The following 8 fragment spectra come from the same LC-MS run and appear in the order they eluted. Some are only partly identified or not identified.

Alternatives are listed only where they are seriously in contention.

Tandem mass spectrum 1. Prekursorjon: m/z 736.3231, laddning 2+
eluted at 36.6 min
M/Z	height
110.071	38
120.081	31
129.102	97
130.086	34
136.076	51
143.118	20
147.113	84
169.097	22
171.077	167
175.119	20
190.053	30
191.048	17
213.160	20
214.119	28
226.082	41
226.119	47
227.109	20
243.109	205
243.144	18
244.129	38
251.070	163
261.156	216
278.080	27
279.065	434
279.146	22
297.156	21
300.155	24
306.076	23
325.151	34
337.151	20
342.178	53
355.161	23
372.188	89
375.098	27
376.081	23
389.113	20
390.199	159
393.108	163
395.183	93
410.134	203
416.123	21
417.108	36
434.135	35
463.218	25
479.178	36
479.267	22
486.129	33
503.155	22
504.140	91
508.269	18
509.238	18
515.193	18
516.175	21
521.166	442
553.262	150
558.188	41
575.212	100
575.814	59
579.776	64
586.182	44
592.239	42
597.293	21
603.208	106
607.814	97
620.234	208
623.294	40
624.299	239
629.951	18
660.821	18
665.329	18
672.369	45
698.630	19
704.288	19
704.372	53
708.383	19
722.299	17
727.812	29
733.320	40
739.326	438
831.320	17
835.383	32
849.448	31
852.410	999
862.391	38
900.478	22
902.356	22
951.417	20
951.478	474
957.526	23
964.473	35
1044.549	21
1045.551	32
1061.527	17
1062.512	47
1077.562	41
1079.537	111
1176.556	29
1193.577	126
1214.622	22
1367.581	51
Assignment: DM[+31.9898]NQVLDAYENK (good)
Bonds covered: 10 of 11 | From protein: Tryptophan--tRNA ligase, cytoplasmic (WARS1, P23381)
Peaks accounted for: 147.11 [y(1)], 261.16 [y(2)], 390.20 [y(3)], 553.26 [y(4)], 624.30 [y(5)], 739.33 [y(6)], 852.41 [y(7)], 951.48 [y(8)], 1079.54 [y(9)], 1193.58 [y(10)], 597.29 [y(10)(2+)], 279.07 [b(2)], 393.11 [b(3)], 521.17 [b(4)], 620.23 [b(5)], 733.32 [b(6)], 129.10 [y(1)-18], 130.09 [y(1)-17], 243.14 [y(2)-18], 244.13 [y(2)-17], 372.19 [y(3)-18], 722.30 [y(6)-17], 835.38 [y(7)-17], 1061.53 [y(9)-18], 1062.51 [y(9)-17], 1176.56 [y(10)-17], 375.10 [b(3)-18], 376.08 [b(3)-17], 503.16 [b(4)-18], 504.14 [b(4)-17], 603.21 [b(5)-17], 831.32 [b(7)-17], 902.36 [b(8)-17], 251.07 [a(2)], 592.24 [a(5)], 727.81 [p-17(2+)], 213.16 [internal-VL], 243.11 [internal-NQ], 278.08 [internal-M[+31.9898]N], 300.16 [internal-LDA], 342.18 [internal-NQV], 463.22 [internal-LDAY], 479.18 [internal-DAYE], 136.08 [immonium Y]

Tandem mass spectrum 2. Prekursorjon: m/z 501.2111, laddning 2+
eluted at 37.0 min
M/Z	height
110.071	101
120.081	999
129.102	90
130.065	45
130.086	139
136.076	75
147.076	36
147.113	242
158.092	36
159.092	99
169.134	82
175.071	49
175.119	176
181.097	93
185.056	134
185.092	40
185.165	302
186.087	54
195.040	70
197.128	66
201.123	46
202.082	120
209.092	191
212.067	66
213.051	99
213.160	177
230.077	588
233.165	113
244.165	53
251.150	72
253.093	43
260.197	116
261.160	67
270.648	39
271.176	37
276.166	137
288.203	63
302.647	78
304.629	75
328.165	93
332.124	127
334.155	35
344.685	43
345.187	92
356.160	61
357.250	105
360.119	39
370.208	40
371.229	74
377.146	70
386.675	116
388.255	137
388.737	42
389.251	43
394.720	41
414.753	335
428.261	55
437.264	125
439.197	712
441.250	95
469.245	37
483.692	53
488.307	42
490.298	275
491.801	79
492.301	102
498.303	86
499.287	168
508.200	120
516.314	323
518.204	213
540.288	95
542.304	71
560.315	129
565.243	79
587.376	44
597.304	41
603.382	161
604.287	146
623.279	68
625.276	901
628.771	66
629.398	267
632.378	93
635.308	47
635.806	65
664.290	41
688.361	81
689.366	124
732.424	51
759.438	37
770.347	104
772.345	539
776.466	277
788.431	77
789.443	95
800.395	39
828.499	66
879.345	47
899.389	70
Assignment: DNFWM[+31.9898]TR (good)
Bonds covered: 5 of 6 | From protein: Actin-related protein 2 (ACTR2, P61160)
Peaks accounted for: 175.12 [y(1)], 276.17 [y(2)], 439.20 [y(3)], 625.28 [y(4)], 772.35 [y(5)], 386.68 [y(5)(2+)], 230.08 [b(2)], 377.15 [b(3)], 158.09 [y(1)-17], 304.63 [y(4)-17(2+)], 212.07 [b(2)-18], 213.05 [b(2)-17], 360.12 [b(3)-17], 202.08 [a(2)], 120.08 [immonium F], 159.09 [immonium W]

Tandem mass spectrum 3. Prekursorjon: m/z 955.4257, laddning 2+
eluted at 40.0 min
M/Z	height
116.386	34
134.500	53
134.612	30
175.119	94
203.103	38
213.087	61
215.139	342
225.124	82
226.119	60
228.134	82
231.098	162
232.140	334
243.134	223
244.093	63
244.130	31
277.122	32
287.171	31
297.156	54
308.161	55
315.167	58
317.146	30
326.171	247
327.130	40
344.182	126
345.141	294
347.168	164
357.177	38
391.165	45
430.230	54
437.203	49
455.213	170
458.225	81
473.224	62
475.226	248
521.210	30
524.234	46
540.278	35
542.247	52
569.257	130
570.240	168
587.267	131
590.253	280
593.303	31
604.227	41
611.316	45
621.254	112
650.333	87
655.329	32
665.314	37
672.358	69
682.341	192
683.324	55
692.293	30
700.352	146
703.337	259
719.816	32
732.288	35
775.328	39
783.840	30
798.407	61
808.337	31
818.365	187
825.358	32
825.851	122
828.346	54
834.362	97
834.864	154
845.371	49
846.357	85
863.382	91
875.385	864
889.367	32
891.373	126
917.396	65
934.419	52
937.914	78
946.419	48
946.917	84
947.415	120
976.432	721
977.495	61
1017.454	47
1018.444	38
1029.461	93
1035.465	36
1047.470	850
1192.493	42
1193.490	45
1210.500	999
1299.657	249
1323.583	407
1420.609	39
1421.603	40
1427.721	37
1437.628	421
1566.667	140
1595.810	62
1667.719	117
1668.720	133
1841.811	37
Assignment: EITENLM[+31.9898]ATGDLDQDGR (good)
Bonds covered: 15 of 16 | From protein: Plastin-2 (LCP1, P13796)
Peaks accounted for: 175.12 [y(1)], 232.14 [y(2)], 347.17 [y(3)], 475.23 [y(4)], 590.25 [y(5)], 703.34 [y(6)], 818.37 [y(7)], 875.39 [y(8)], 976.43 [y(9)], 1047.47 [y(10)], 524.23 [y(10)(2+)], 1210.50 [y(11)], 1323.58 [y(12)], 1437.63 [y(13)], 1566.67 [y(14)], 783.84 [y(14)(2+)], 1667.72 [y(15)], 834.36 [y(15)(2+)], 243.13 [b(2)], 344.18 [b(3)], 473.22 [b(4)], 587.27 [b(5)], 700.35 [b(6)], 863.38 [b(7)], 934.42 [b(8)], 1035.47 [b(9)], 1029.46 [y(10)-18], 1192.49 [y(11)-18], 1420.61 [y(13)-17], 775.33 [y(14)-17(2+)], 825.36 [y(15)-18(2+)], 825.85 [y(15)-17(2+)], 225.12 [b(2)-18], 326.17 [b(3)-18], 455.21 [b(4)-18], 569.26 [b(5)-18], 570.24 [b(5)-17], 682.34 [b(6)-18], 683.32 [b(6)-17], 845.37 [b(7)-18], 846.36 [b(7)-17], 917.40 [b(8)-17], 1017.45 [b(9)-18], 1018.44 [b(9)-17], 215.14 [a(2)], 672.36 [a(6)], 946.42 [p-18(2+)], 946.92 [p-17(2+)], 203.10 [internal-TE-28], 213.09 [internal-TE-18], 228.13 [internal-NL], 231.10 [internal-TE], 244.09 [internal-EN], 277.12 [internal-LM[+31.9898]], 327.13 [internal-TEN-18], 345.14 [internal-TEN], 357.18 [internal-ENL], 391.17 [internal-NLM[+31.9898]], 458.23 [internal-ITEN], 834.86 [y(15)(2+) 13C], 947.42 [p-17(2+) 13C], 1193.49 [y(11)-18 13C], 1421.60 [y(13)-17 13C], 1668.72 [y(15) 13C]

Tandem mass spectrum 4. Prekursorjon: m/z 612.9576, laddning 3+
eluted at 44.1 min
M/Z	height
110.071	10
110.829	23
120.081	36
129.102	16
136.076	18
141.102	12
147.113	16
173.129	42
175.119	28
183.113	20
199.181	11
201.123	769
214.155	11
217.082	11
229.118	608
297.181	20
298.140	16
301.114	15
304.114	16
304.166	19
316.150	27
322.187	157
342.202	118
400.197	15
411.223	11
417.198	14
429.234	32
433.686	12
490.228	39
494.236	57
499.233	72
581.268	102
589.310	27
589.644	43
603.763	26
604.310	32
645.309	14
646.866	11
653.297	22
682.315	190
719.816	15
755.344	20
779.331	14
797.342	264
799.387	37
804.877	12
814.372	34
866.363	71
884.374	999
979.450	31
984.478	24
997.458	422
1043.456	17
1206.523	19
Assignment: IDVGFVYDEPGHAVM[+31.9898]R (good)
Bonds covered: 8 of 15 | From protein: Myoferlin (MYOF, Q9NZM1)
Peaks accounted for: 175.12 [y(1)], 645.31 [y(5)], 799.39 [y(7)], 400.20 [y(7)(2+)], 1043.46 [y(9)], 1206.52 [y(10)], 603.76 [y(10)(2+)], 653.30 [y(11)(2+)], 755.34 [y(13)(2+)], 804.88 [y(14)(2+)], 229.12 [b(2)], 201.12 [a(2)], 304.17 [internal-VGF], 110.07 [immonium H], 120.08 [immonium F], 136.08 [immonium Y]

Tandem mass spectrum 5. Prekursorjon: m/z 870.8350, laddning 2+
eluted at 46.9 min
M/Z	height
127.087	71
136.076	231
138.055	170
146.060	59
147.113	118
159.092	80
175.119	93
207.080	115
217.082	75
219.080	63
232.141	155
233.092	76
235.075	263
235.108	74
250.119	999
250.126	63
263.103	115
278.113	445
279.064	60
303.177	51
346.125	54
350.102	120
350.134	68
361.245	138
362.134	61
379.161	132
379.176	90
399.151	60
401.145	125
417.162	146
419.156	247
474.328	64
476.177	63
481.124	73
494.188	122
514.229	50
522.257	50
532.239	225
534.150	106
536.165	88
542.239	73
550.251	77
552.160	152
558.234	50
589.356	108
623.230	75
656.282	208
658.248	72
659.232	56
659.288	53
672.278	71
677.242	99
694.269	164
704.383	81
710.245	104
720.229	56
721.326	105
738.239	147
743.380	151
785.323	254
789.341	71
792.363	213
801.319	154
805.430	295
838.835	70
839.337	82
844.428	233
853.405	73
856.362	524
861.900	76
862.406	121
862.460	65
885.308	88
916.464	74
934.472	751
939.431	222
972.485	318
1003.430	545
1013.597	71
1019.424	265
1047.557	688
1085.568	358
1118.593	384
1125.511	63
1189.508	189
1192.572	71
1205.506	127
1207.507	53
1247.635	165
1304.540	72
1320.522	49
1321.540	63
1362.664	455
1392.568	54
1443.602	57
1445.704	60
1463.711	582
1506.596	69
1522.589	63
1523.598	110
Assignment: AM[+31.9898]DSDWFAENYM[+15.9949]GR (good)
Bonds covered: 12 of 13 | From protein: Trifunctional enzyme subunit beta, mitochondrial (HADHB, P55084)
Peaks accounted for: 175.12 [y(1)], 232.14 [y(2)], 379.18 [y(3)], 542.24 [y(4)], 656.28 [y(5)], 785.32 [y(6)], 856.36 [y(7)], 1003.43 [y(8)], 1189.51 [y(9)], 1304.54 [y(10)], 1506.60 [y(12)], 235.08 [b(2)], 350.10 [b(3)], 552.16 [b(5)], 738.24 [b(6)], 885.31 [b(7)], 721.33 [y(6)-64], 792.36 [y(7)-64], 839.34 [y(7)-17], 939.43 [y(8)-64], 1125.51 [y(9)-64], 534.15 [b(5)-18], 720.23 [b(6)-18], 207.08 [a(2)], 710.25 [a(6)], 838.84 [p-64(2+)], 481.12 [internal-M[+31.9898]DSD], 136.08 [immonium Y], 159.09 [immonium W]

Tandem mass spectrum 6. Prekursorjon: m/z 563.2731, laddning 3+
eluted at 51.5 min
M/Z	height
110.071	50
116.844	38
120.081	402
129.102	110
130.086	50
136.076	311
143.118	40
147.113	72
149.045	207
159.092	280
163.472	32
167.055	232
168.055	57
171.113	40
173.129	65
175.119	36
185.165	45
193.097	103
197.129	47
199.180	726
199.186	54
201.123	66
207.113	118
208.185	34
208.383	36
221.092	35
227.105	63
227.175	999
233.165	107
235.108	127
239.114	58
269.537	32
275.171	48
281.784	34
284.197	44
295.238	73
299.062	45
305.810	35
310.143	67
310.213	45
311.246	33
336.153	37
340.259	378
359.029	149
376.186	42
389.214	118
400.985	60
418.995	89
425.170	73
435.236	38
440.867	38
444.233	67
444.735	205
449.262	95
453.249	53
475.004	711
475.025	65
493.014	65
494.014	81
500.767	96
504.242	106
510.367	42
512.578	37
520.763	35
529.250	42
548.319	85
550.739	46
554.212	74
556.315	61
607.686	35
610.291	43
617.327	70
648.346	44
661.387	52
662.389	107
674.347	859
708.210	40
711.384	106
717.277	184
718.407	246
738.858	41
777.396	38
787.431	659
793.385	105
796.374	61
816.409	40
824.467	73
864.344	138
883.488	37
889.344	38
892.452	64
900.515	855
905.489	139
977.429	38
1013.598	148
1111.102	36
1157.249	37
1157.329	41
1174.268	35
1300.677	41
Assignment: THPVLYLFYEDM[+31.9898]K (tentative)
Peaks accounted for: 147.11 [y(1)], 310.14 [y(2)], 425.17 [y(3)], 554.21 [y(4)], 717.28 [y(5)], 864.34 [y(6)], 977.43 [y(7)], 239.11 [b(2)], 435.24 [b(4)], 548.32 [b(5)], 711.38 [b(6)], 824.47 [b(7)], 129.10 [y(1)-18], 130.09 [y(1)-17], 110.07 [immonium H], 120.08 [immonium F], 136.08 [immonium Y]

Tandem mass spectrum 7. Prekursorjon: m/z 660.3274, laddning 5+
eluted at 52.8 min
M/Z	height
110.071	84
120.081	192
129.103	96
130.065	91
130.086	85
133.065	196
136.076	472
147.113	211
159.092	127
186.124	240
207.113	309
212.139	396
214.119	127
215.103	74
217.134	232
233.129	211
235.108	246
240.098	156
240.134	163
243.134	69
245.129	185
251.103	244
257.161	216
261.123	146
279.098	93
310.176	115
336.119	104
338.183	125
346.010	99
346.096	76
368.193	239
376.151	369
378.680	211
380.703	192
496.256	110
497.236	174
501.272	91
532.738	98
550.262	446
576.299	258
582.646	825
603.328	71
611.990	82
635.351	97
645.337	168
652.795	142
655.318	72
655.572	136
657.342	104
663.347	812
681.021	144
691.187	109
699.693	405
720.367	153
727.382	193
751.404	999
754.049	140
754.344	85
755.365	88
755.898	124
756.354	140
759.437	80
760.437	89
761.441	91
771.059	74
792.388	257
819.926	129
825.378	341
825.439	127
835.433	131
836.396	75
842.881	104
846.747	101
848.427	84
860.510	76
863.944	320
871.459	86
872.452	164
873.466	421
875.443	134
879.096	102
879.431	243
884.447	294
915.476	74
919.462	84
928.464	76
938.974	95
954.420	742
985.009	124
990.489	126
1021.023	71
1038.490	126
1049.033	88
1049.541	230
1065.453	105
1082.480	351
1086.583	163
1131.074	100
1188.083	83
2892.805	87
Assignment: HSLPDLPYDYGALEPH[+57.0215]INAQIM[+15.9949]QLHHSK (speculative); else HSLPDLPYDYGALEPHINAQIM[+15.9949]QLH[+57.0215]HSK (speculative); else HSLPDLPYDYGALEPHINAQIM[+15.9949]QLHH[+57.0215]SK (speculative)
Peaks accounted for (top candidate): 147.11 [y(1)], 863.94 [y(14)(2+)], 576.30 [y(14)(3+)], 928.46 [y(15)(2+)], 985.01 [y(16)(2+)], 1049.03 [y(18)(2+)], 699.69 [y(18)(3+)], 754.05 [y(19)(3+)], 1188.08 [y(20)(2+)], 792.39 [y(20)(3+)], 846.75 [y(21)(3+)], 879.10 [y(22)(3+)], 338.18 [b(3)], 550.26 [b(5)], 663.35 [b(6)], 380.70 [b(7)(2+)], 1038.49 [b(9)], 129.10 [y(1)-18], 130.09 [y(1)-17], 496.26 [y(8)-18(2+)], 919.46 [y(15)-18(2+)], 645.34 [b(6)-18], 635.35 [a(6)], 336.12 [internal-DYG], 376.15 [internal-PYD], 110.07 [immonium H], 136.08 [immonium Y], 879.43 [y(22)(3+) 13C]

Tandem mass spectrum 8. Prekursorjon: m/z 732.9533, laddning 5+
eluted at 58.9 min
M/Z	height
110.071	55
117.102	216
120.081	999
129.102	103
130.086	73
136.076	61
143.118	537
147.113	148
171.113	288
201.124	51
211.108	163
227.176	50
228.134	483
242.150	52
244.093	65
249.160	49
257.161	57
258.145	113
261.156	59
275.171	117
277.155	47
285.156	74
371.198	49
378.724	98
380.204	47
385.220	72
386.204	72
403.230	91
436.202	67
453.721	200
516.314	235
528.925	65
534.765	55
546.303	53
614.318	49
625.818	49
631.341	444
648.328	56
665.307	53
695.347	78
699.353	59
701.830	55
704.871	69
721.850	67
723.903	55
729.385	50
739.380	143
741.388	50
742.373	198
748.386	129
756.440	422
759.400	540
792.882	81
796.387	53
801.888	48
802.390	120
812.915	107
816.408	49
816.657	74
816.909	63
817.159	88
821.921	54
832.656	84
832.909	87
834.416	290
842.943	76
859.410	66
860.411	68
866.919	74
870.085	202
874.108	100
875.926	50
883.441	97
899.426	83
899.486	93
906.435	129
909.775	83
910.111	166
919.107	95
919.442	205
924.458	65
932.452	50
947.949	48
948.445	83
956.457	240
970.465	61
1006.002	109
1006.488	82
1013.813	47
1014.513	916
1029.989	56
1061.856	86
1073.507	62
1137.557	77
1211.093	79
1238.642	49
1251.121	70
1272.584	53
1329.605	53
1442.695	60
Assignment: none found

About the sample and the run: Species of origin: Homo sapiens. The sample: material: PBMC-derived macrophages; treatment: untreated; time: 48 h; medium: RPMI-1640 with 5% human serum and M-CSF. Protein cleavage by trypsin. The mass spectrometer used was Orbitrap Exploris 480, with HCD as the fragmentation method.